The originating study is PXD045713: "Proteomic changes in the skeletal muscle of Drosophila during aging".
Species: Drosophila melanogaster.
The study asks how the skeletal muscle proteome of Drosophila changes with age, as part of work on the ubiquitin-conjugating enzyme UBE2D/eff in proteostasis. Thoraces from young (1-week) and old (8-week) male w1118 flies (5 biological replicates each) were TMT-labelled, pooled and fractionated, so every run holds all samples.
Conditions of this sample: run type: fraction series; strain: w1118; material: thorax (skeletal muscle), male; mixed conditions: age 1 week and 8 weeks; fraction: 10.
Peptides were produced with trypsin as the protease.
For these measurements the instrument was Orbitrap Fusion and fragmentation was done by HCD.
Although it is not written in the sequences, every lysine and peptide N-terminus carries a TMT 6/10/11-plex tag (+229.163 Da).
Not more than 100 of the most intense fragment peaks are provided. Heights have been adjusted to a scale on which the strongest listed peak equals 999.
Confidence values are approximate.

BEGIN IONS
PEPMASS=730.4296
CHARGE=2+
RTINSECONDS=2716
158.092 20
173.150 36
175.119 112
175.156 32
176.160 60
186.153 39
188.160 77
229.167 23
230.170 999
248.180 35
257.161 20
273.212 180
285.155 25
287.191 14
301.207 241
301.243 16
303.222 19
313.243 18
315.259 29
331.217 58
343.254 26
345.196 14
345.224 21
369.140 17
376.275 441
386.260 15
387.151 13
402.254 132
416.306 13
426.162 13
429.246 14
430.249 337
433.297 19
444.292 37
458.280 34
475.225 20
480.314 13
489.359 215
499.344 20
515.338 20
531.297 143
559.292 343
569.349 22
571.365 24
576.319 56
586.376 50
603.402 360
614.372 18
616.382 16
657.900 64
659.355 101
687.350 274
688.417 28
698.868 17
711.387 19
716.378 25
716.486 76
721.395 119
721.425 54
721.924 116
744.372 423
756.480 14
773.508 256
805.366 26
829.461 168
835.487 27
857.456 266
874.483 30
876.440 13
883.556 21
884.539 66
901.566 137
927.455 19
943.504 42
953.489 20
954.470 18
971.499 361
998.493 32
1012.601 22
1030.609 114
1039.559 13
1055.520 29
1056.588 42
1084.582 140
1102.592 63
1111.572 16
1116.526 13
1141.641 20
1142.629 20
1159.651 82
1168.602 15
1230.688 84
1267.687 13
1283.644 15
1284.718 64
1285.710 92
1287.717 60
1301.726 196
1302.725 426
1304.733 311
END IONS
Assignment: AEEQGINLK
ID confidence: confident, 99%
Modifications: only the fixed ones | Chemical formula: C58[13C]8H112N14[15N]2O20 | Calculated monoisotopic mass: 1458.8448 Da | Mass error: -0.1 ppm | Explained intensity: 68% | Bonds covered: 8 of 8 | From protein: DNA topoisomerase 2 (Top2, P15348) | Protein's organism: Drosophila melanogaster | Stretches of unproven order: none
Peak assignments: tag ion 230.170, y1 376.275, b5 744.372, b7 971.499, y3 603.402, b3 559.292, b2 430.249, b4 687.350, b6 857.456, y5 773.508, b1 301.207, y2 489.359, a1 273.212, a6 829.461, a3 531.297, b8 1084.582, y6 901.566, a2 402.254, y7 1030.609, a4 659.355, y8 1159.651, y4 716.486, y6-NH3 884.539, parent-H2O 2+ 721.425, y3-NH3 586.376, a8 1056.588, a7 943.504, a5 716.378, internal GIN 285.155, y7-H2O 1012.601, y8-H2O 1141.641, b7-H2O 953.489, y8-NH3 1142.629, b7-NH3 954.470, internal EEQ-H2O 369.140, y5-NH3 756.480, internal EEQ 387.151